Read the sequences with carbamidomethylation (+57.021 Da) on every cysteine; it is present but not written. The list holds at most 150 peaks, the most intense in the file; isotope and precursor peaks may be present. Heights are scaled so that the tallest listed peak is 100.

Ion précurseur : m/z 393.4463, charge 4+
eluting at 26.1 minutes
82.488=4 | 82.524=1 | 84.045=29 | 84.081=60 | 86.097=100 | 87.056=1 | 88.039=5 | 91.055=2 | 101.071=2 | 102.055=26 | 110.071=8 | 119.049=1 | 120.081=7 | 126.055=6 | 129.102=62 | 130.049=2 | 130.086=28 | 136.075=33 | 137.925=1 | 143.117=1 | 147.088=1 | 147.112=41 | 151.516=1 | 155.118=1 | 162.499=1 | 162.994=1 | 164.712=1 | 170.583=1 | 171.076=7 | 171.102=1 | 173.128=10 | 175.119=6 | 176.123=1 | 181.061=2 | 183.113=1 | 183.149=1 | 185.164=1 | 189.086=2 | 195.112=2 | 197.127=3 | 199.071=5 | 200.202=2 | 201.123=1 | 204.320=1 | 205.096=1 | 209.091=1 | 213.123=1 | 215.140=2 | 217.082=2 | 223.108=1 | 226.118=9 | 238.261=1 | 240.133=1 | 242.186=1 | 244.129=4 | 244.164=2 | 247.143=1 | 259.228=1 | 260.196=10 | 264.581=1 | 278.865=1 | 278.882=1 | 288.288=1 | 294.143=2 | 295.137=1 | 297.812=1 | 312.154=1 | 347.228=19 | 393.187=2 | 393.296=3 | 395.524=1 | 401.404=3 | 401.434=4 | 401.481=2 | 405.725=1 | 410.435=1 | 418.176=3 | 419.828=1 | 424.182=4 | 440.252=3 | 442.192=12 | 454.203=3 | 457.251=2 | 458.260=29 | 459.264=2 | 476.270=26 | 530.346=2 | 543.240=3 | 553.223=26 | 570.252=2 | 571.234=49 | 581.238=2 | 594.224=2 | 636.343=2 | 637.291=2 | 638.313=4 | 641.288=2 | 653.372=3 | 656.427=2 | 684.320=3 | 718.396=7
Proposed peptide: KCEYYQGREPIK - probable
PTMs: only the fixed ones
Molecular formula: C69H107N19O21S
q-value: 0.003
Peak labels:
- 84.045: imm(E-H2O)
- 84.081: imm(K-NH3)
- 86.097: imm(L/I)
- 101.071: imm(Q)
- 102.055: imm(E)
- 129.102: y1-H2O
- 130.086: y1-NH3
- 136.075: imm(Y)
- 147.112: y1
- 242.186: y2-H2O
- 260.196: y2
- 405.725: y7-NH3++
- 418.176: b3
- 543.240: b8++
- 581.238: b4

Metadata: Organism of origin: Schistosoma mansoni. Sample conditions: material: esophageal fragment of adult worm; time: adult, 45 days after mouse infection. Peptides were produced with trypsin as the protease. Acquisition instrument: Q Exactive HF.